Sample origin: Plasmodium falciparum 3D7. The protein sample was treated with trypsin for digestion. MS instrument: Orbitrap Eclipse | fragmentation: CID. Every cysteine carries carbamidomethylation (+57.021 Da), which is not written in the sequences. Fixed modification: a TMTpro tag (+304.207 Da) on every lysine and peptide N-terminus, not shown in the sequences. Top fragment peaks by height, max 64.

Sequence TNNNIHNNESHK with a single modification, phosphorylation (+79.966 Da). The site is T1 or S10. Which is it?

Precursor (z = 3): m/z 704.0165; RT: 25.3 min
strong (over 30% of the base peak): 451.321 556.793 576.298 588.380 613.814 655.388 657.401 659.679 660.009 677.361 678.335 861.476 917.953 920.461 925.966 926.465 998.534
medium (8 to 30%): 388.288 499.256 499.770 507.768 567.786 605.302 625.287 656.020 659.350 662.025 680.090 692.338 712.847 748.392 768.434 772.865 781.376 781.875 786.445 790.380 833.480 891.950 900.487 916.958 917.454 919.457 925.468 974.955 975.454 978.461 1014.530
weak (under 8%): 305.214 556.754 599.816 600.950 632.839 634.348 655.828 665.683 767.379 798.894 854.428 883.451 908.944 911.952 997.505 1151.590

The peptide is TNNNIHNNES[Phospho]HK, with the modification on S10. b7(2+) at 556.793, b9(2+) at 678.335 and b5 at 861.476 can be explained by S10 but not by T1.

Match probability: 0.99
Fragment ions: 305.214 = tag ion | 451.321 = y1 | 499.770 = b6(2+) | 507.768 = y6-H3PO4(2+) | 556.754 = y6(2+) | 556.793 = b7(2+) | 576.298 = y7-H3PO4(2+) | 588.380 = y2 | 605.302 = b8-NH3(2+) | 613.814 = b8(2+) | 625.287 = y7(2+) | 632.839 = y8-H3PO4(2+) | 634.348 = b3 | 657.401 = y3-H3PO4 | 678.335 = b9(2+) | 712.847 = b10-H3PO4(2+) | 748.392 = b4 | 781.376 = b11-H3PO4(2+) | 781.875 = b11-H3PO4(2+)+i | 786.445 = y4-H3PO4 | 833.480 = a5 | 861.476 = b5 | 900.487 = y5-H3PO4 | 998.534 = b6 | 1014.530 = y6-H3PO4 | 1151.590 = y7-H3PO4